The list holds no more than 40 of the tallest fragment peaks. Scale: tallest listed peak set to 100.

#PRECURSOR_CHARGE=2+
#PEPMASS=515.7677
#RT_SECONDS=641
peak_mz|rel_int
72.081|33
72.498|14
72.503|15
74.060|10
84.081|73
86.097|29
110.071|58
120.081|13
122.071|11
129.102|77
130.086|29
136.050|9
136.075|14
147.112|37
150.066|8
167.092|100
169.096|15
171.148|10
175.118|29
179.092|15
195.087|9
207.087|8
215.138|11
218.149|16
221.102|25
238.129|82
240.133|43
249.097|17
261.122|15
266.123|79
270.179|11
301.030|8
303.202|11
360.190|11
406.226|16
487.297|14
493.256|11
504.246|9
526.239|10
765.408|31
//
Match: [+57.0215]-HAPYVSTAK, weak, 50% / H[+57.0215]APYVSTAK, very weak, 35%
These differ only in where the modification sits.
Neutral mass: 1029.521 Da
Labelled peaks (first sequence): 147.112 y1 | 218.149 y2 | 406.226 y4 | 765.408 y7 | 195.087 b1 | 266.123 b2 | 526.239 b4 | 129.102 y1-H2O | 130.086 y1-NH3 | 167.092 a1 | 238.129 a2 | 169.096 int AP | 261.122 int PY | 360.190 int PYV | 72.081 Imm-V | 74.060 Imm-T | 84.081 Imm-K-NH3 | 110.071 Imm-H | 136.075 Imm-Y

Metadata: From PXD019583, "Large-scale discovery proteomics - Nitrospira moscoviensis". The sample originates from Nitrospira moscoviensis. Sample details: run type: fraction series; strain: M-1; genome: NZ_CP011801.1; material: cells; medium: NOB mineral salts medium with nitrite; setting: membrane bioreactor, steady state; extract: soluble protein fraction, high pH reversed-phase fractionated; fraction: high pH fraction 3. enzyme=trypsin. Instrument of acquisition: Q Exactive.